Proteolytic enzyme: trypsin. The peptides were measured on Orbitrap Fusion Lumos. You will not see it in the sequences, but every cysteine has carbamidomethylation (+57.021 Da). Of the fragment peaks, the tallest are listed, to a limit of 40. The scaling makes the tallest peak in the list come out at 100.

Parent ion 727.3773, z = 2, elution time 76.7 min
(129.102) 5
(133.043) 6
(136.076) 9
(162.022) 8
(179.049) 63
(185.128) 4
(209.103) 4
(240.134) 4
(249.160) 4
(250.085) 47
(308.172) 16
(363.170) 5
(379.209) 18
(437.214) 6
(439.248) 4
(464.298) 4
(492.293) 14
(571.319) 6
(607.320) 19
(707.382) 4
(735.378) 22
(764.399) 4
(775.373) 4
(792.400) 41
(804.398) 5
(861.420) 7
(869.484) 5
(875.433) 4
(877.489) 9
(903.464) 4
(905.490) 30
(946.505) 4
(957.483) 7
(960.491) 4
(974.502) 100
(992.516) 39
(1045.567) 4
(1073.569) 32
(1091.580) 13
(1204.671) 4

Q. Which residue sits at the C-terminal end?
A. Cysteine, i.e. C.

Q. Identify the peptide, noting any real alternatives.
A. VAHALDQGLSVIAC, almost certain

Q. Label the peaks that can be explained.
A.
m/z 133.043: imm(C(cam))
m/z 179.049: y1
m/z 185.128: AL internal
m/z 209.103: AH internal
m/z 250.085: y2
m/z 308.172: b3
m/z 363.170: y3
m/z 379.209: b4
m/z 437.214: HALD internal
m/z 464.298: a5
m/z 492.293: b5
m/z 607.320: b6
m/z 707.382: a7
m/z 735.378: b7
m/z 775.373: b8-NH3
m/z 792.400: b8
m/z 877.489: a9
m/z 905.490: b9
m/z 974.502: b10-H2O
m/z 992.516: b10
m/z 1073.569: b11-H2O
m/z 1091.580: b11
m/z 1204.671: b12